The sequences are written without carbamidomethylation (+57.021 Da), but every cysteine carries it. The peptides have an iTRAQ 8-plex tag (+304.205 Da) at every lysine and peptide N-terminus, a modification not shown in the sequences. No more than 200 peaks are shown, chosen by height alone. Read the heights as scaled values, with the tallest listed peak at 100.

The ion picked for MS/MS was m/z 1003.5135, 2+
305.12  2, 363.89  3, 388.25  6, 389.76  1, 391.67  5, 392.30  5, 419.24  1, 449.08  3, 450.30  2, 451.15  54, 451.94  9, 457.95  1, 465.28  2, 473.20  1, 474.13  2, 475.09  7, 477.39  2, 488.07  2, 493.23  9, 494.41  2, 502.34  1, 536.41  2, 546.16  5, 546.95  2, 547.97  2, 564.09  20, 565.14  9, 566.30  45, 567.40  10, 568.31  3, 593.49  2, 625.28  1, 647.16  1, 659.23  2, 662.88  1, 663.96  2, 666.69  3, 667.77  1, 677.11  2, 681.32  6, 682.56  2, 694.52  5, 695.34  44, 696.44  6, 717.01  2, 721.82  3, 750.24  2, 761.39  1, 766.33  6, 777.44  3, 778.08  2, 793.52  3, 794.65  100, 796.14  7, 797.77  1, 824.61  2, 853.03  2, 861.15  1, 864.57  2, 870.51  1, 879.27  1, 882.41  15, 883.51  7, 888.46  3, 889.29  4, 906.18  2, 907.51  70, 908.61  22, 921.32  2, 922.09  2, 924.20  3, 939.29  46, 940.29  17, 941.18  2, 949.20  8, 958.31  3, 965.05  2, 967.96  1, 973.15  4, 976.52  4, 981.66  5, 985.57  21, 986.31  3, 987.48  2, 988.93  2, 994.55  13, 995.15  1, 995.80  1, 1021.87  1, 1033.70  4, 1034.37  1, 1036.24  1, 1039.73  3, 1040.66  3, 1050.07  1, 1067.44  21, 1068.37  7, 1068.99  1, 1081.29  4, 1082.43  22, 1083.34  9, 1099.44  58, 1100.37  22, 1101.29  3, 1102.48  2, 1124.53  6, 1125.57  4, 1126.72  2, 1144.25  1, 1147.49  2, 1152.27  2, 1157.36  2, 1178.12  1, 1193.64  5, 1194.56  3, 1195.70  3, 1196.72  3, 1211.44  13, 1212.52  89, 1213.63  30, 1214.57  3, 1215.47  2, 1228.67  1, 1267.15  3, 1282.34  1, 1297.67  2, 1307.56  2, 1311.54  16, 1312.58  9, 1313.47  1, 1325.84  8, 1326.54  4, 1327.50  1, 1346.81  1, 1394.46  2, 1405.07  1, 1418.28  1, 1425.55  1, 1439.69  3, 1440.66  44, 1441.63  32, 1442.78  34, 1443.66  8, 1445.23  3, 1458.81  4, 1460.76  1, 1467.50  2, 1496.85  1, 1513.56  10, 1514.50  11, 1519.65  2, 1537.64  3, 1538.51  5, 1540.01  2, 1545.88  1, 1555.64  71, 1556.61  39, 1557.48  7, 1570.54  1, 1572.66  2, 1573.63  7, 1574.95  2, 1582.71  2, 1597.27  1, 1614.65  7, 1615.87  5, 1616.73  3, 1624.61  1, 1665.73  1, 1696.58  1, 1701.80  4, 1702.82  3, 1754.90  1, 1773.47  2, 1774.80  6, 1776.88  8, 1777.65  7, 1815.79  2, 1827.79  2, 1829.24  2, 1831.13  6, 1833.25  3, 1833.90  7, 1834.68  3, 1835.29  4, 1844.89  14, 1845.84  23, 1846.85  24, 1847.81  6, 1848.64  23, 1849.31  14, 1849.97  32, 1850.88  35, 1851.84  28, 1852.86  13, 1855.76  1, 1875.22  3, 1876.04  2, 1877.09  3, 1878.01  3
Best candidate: STAMVLCGSNDDK
Assignment confidence: confident, 99%
Modifications: only the fixed ones
Molecular formula: C68[13C]14H140N22[15N]2O29S2
Error: +2.7 ppm
Matched intensity: 58%
Bond coverage: 12 of 12
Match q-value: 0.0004
Protein: tRNA-aminoacylation cofactor ARC1 (ARC1, P46672)
Residues: 278-290
Species: Saccharomyces cerevisiae
Precursor neutral mass: 2005.012 Da
Fragment matches:
451.15  y1
566.30  y2
681.32  y3
882.41  y5
939.29  y6
1099.44  y7
1212.52  y8
1311.54  y9
1442.78  y10
721.82  y10 2+
1513.56  y11
1614.65  y12
392.30  b1
493.23  b2
564.09  b3
695.34  b4
907.51  b6
1067.44  b7
1124.53  b8
1211.44  b9
1440.66  b11
1555.64  b12
921.32  y6-H2O
1082.43  y7-NH3
1193.64  b9-H2O
1537.64  b12-H2O
766.33  a5
994.55  parent-H2O 2+
494.41  b2 isotope
565.14  b3 isotope
567.40  y2 isotope
696.44  b4 isotope
883.51  y5 isotope
908.61  b6 isotope
940.29  y6 isotope
1068.37  b7 isotope
1083.34  y7-NH3 isotope
1100.37  y7 isotope
1125.57  b8 isotope
1213.63  y8 isotope
1312.58  y9 isotope
1441.63  b11 isotope
1443.66  y10 isotope
1514.50  y11 isotope
1556.61  b12 isotope

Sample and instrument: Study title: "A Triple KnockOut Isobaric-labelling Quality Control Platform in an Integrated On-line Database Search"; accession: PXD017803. This sample is of Saccharomyces cerevisiae origin. Protease: trypsin. How were the ions fragmented? By CID. The fragment scans are low resolution (about ±0.5 m/z).